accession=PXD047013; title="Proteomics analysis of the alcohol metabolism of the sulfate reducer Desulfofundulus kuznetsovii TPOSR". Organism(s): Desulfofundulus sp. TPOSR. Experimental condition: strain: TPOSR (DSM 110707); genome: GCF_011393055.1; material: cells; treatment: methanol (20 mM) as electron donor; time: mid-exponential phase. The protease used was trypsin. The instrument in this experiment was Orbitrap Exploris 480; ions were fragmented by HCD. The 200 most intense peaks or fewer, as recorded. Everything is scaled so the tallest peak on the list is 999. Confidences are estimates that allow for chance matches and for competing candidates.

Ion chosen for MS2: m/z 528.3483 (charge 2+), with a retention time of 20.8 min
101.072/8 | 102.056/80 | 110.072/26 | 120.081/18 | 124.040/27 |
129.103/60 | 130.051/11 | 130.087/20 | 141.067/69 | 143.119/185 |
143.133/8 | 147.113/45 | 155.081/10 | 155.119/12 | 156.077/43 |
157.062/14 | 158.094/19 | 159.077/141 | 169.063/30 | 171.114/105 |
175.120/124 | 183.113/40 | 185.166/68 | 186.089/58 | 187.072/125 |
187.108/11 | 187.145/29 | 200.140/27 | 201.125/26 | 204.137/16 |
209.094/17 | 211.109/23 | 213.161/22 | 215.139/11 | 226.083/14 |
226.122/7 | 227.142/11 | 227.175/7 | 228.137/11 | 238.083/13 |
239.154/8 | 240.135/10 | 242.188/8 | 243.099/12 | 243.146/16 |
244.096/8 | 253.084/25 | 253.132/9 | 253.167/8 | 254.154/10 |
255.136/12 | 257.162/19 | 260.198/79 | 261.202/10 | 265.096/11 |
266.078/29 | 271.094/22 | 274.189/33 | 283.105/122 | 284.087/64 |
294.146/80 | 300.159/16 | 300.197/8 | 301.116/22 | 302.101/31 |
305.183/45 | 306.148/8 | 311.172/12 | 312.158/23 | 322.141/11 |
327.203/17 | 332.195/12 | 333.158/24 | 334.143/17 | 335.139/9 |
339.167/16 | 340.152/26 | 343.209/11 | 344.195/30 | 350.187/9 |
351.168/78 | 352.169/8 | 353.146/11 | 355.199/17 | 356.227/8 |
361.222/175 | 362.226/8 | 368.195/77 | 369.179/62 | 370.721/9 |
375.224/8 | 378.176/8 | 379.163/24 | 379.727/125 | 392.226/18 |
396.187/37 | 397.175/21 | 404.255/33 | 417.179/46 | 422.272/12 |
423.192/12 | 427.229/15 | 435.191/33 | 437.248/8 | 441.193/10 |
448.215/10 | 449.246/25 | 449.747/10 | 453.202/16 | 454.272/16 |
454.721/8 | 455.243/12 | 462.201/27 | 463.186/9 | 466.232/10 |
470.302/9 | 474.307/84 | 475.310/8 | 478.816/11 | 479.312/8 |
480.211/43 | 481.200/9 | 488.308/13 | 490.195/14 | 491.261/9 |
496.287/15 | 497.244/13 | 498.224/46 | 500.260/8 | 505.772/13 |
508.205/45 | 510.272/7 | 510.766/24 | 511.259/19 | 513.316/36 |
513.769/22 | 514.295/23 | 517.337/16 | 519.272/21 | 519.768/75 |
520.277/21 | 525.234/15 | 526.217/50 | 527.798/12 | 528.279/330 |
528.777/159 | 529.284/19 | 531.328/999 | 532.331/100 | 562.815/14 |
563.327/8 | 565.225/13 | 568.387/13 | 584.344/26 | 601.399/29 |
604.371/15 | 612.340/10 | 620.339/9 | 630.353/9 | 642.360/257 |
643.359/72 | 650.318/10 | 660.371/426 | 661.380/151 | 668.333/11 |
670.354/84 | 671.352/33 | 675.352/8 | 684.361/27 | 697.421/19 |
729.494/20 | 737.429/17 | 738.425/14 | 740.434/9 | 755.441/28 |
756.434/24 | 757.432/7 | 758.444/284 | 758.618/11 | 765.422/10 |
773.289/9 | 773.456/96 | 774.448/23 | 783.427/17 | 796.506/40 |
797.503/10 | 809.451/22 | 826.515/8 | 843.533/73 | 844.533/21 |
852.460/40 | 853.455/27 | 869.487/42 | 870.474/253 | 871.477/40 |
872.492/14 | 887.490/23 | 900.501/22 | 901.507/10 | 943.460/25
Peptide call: VINKLIDIK
Confidence: 0.40
Competing matches: other (0.60)
Ion assignments: 260.198 y(2); 843.533 y(7); 185.166 a(2); 129.103 y(1)-H2O; 147.113 y(1); 796.506 b(7); 601.399 y(5); 213.161 b(2); 844.533 y(7) isotope; 130.087 y(1)-NH3; 729.494 y(6); 327.203 b(3); 568.387 b(5); 488.308 y(4); 422.272 y(7)^2; 478.816 y(8)^2; 797.503 b(7) isotope; 261.202 y(2) isotope; 470.302 y(4)-H2O; 242.188 y(2)-H2O; 826.515 y(7)-NH3; 375.224 y(3)